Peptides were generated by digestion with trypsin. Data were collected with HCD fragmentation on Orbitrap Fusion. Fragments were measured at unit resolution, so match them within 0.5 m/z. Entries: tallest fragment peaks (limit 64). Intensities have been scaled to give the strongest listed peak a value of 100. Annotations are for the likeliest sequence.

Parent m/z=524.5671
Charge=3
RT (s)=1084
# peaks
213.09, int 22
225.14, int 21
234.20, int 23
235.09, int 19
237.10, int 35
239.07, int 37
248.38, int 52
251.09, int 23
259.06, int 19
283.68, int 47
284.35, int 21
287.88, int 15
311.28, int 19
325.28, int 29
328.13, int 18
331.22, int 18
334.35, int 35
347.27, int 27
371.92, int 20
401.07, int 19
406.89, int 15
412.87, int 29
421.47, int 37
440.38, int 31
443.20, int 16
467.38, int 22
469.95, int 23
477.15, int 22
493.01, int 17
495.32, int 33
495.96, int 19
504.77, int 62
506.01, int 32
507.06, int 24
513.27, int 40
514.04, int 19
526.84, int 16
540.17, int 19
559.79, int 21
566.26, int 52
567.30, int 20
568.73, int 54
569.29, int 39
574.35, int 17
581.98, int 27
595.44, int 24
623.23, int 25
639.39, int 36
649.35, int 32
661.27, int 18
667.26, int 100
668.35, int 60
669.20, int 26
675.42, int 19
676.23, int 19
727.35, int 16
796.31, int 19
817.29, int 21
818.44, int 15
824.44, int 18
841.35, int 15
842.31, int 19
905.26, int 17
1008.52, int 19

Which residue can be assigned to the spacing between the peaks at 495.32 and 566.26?
With a residue mass of 71.04, alanine (A) matches the gap of 70.94.

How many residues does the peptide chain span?
Residues: 14.

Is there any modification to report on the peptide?
Yes, namely oxidation on M13.

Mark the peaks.
237.10 y2; 905.26 y8; 495.32 b4; 248.38 b4++; 566.26 b5; 283.68 b5++; 667.26 b6; 334.35 b6++; 440.38 b8++; 1008.52 b9; 504.77 b9++; 568.73 b10++; 676.23 y6-NH3; 477.15 b4-H2O; 649.35 b6-H2O; 595.44 b11-H2O++; 567.30 b5 isotope

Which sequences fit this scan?
RHNSATPDEQAQM[Oxidation]A
Confidence: 99%
Lower-ranked matches: none